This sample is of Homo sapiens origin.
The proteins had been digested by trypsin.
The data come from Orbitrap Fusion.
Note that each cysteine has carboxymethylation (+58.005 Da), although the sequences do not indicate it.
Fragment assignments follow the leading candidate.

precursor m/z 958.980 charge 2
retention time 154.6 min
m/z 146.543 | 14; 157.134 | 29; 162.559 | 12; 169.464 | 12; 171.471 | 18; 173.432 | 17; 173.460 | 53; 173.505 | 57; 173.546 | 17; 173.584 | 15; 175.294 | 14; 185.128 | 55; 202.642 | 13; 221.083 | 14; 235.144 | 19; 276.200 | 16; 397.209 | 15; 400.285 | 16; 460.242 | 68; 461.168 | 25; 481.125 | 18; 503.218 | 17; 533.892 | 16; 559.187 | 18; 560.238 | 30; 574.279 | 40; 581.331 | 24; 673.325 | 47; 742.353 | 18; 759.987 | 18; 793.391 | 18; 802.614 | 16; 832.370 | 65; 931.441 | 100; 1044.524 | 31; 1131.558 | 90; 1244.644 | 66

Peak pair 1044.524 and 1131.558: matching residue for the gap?
The difference is 87.034, which corresponds to serine (S), residue mass 87.032.

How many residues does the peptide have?
Its length is 17 residues.

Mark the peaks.
y8 931.441 | y10 1131.558 | y4 460.242 | y11 1244.644 | y7 832.370 | b2 185.128 | b6 673.325 | y5 574.279 | y9 1044.524 | b5 560.238 | a2 157.134 | DCII internal 503.218

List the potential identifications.
AIVDCIISIVEENPESK [near certain, 99%]